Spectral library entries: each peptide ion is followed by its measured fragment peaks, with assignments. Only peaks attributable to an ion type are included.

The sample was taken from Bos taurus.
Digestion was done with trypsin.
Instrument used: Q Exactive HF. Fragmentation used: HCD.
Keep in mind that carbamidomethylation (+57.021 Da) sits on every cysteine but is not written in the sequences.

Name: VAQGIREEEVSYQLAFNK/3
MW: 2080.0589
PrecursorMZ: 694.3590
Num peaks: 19
143.118 61 a(2)
147.113 100 y(1)
171.112 62 b(2)
200.102 21 int AQ
242.148 29 int QL
261.156 49 y(2)
271.177 19 a(3)
292.130 22 int YQ
299.172 48 b(3)
408.224 24 y(3)
479.261 28 y(4)
592.341 38 y(5)
703.382 26 y(6)-NH3
720.399 34 y(6)
883.464 45 b(8)
970.490 47 y(8)
1012.494 58 b(9)
1111.573 25 b(10)
1198.624 19 b(11)
Confidence: firm, 99%

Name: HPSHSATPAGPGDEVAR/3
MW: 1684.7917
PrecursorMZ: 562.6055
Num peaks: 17
141.103 40 int PA-CO
169.097 46 int PA
175.119 48 y(1)
226.119 23 int PAG
246.155 21 y(2)
304.135 34 b(3)-H2O
309.144 16 b(6)²⁺
372.189 20 y(7)²⁺
474.272 24 y(4)
646.318 41 y(6)
700.317 30 b(7)-H2O
718.323 27 b(7)
743.367 66 y(7)
747.353 48 b(16)-H2O²⁺
800.392 100 y(8)
871.428 39 y(9)
968.479 58 y(10)
Confidence: firm, 99%